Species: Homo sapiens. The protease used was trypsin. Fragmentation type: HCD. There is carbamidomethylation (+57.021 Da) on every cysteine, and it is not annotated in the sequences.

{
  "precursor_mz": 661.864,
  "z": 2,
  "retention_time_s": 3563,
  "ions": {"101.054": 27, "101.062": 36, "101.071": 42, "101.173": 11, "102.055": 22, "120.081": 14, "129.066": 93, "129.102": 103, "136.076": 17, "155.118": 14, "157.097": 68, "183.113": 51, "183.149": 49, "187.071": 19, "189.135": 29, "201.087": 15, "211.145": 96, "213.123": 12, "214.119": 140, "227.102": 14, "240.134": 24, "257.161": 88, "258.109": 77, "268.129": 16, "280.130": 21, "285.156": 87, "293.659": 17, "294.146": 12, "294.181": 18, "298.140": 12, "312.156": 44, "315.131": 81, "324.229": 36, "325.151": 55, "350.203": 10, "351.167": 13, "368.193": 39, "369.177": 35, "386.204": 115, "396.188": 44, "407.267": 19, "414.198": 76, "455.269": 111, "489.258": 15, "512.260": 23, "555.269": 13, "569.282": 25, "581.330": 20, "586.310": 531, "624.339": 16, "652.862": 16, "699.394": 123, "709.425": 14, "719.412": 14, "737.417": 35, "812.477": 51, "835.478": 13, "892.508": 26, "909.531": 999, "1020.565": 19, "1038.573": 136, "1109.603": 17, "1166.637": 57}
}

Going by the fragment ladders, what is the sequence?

The precursor's neutral mass is 1321.713 Da, given m/z 661.864 and charge 2+.

The y series is read from the C-terminus and starts from water plus a proton (19.018):
y 189.135: +170.117 = a mass that would fit A + V, or G + L/I
y 489.258: +300.123 = a mass that would fit H + Y, or N + W
y 586.310: +97.052 = P
y 699.394: +113.084 = L/I
y 812.477: +113.083 = L/I
y 909.531: +97.054 = P
y 1038.573: +129.042 = E
y 1109.603: +71.030 = A
y 1166.637: +57.034 = G
Subtracting the last y ion from MH+: 156.08 = a mass that would fit R, or G + V

Stepping through the b ions from the N-terminus, beginning from a proton (1.007):
b 157.097: +156.090 = a mass that would fit R, or G + V
b 214.119: +57.022 = G
b 285.156: +71.037 = A
b 414.198: +129.042 = E
b 624.339: +210.141 = a mass that would fit L/I + P
b 737.417: +113.078 = L/I

Result: [156.090]GAEPLLP[300.123][170.117], incomplete where a mass is shown. L is written for L/I.

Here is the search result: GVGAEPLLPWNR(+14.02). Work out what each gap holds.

156.090 = GV (calculated 156.090)
300.123 = WN (calculated 300.122)
170.117 = R(+14.02) (calculated 170.117)
Total: 1321.714 Da calculated, 1321.713 Da from the precursor.

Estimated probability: 99%
Interpreted peaks: GA-CO internal 101.071, E immonium 102.055, GA internal 129.066, a(2) 129.102, b(2) 157.097, PL-CO internal 183.149, y(1) 189.135, AE internal 201.087, PL internal 211.145, b(3) 214.119, EP internal 227.102, a(4) 257.161, GAE internal 258.109, AEP-H2O internal 280.130, b(4) 285.156, AEP internal 298.140, PLL internal 324.229, a(5) 386.204, b(5)-H2O 396.188, b(5) 414.198, y(7)++ 455.269, y(3) 489.258, y(4)-NH3 569.282, y(4) 586.310, b(7) 624.339, p-H2O++ 652.862, y(5) 699.394, a(8) 709.425, b(8)-H2O 719.412, b(8) 737.417, y(6) 812.477, y(7)-NH3 892.508, y(7) 909.531, y(8) 1038.573, y(9) 1109.603, y(10) 1166.637